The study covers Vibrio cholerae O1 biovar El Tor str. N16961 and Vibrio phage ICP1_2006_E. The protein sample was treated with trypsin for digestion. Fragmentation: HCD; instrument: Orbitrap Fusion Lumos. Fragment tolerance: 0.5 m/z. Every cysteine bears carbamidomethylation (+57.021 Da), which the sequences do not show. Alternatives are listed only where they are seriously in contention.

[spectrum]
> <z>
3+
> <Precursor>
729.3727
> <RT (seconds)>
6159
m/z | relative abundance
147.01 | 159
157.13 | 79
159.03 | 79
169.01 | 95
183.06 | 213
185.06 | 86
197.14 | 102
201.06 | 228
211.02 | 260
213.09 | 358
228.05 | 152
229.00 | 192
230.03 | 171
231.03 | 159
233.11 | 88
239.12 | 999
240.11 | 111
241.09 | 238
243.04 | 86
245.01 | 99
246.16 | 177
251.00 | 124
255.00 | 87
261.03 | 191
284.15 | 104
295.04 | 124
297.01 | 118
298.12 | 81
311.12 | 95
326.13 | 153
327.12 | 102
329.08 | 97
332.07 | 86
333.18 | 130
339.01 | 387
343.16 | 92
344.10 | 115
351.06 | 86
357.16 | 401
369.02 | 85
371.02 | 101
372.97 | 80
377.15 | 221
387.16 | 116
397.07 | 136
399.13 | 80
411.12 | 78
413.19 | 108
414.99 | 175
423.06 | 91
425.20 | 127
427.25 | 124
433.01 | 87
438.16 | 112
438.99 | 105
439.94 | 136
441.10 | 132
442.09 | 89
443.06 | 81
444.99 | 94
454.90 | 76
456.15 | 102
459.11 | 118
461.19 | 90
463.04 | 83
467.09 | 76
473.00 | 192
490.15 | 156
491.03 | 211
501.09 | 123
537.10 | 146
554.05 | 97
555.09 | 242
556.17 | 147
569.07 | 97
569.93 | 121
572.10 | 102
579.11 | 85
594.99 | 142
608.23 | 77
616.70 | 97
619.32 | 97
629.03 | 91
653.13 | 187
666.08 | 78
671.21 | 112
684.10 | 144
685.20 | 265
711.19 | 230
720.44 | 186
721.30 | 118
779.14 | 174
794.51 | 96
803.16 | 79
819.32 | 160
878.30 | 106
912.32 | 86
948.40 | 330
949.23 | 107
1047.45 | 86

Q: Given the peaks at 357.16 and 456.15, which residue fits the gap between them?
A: Measured gap 98.99 versus residue mass 99.07: a match to valine (V).

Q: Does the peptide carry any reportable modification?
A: Negative.

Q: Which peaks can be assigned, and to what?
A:
* 147.01 = y(1)
* 246.16 = y(2)
* 377.15 = y(3)
* 490.15 = y(4)
* 619.32 = y(5)
* 720.44 = y(6)
* 819.32 = y(7)
* 948.40 = y(8)
* 1047.45 = y(9)
* 357.16 = b(3)
* 456.15 = b(4)
* 211.02 = b(2)-H2O
* 339.01 = b(3)-H2O
* 438.16 = b(4)-H2O
* 201.06 = a(2)
* 329.08 = a(3)
* 949.23 = y(8) iso1

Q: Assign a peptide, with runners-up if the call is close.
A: EVQVPDIGGDEVEVTEIMVK
Reliability: 99%
Could also be: none in contention

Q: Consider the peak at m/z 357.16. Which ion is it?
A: m/z 357.16 is labelled b(3), which refers to the first 3 residues (EVQ), charge 1+.